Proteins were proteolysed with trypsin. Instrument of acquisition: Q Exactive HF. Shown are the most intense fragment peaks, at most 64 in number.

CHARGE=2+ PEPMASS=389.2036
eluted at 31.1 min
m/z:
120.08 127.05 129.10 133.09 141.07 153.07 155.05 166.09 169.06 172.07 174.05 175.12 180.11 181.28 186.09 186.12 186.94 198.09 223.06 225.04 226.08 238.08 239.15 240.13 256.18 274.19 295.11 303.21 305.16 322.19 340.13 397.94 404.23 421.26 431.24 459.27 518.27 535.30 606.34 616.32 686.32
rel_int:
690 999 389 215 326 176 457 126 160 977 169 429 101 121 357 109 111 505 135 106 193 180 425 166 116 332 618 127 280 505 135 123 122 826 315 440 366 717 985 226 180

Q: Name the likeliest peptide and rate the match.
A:
1. GNANVRF	99%

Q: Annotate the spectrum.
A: y1 166.09, y2 322.19, y3 421.26, y4 535.30, y5 606.34, b2 172.07, y2-NH3 305.16, y3-NH3 404.23, y4-NH3 518.27, b2-NH3 155.05, b3-NH3 226.08, b4-NH3 340.13, int NA 186.09, int VR 256.18, imm. F 120.08